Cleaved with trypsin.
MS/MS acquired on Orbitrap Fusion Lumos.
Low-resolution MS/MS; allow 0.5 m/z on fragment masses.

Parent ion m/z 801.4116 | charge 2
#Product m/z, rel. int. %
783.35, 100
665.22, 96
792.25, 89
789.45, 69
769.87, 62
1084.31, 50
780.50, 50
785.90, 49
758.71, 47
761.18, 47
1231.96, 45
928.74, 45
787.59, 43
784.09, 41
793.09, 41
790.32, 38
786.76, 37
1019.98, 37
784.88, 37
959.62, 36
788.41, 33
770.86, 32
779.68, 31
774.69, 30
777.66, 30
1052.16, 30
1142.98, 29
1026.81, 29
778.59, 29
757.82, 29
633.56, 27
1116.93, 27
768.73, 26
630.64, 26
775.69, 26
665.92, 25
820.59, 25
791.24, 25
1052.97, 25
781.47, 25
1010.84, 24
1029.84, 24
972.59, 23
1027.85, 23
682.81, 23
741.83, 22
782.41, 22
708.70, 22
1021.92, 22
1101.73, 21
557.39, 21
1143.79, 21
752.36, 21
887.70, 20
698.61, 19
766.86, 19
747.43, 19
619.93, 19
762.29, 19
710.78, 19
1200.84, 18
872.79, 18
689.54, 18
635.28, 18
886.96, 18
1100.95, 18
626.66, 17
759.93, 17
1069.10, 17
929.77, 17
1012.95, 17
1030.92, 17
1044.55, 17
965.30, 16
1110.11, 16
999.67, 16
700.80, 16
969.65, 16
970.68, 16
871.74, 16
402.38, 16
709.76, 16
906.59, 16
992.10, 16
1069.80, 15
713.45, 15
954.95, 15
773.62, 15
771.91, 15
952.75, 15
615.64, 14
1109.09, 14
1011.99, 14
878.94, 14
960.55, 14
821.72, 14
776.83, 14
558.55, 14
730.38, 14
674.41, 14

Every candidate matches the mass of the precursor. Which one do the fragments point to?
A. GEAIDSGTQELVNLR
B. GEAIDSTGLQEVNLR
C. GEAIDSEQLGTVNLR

Answer: B

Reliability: 99%
Peak labels:
y3: 402.38
y5: 630.64
y6: 758.71
y7: 871.74
y8: 928.74
y9: 1029.84
y10: 1116.93
y11: 1231.96
b7: 674.41
b10: 972.59
b11: 1101.73
b12: 1200.84
b8-H2O: 713.45
y8 isotope: 929.77
y9 isotope: 1030.92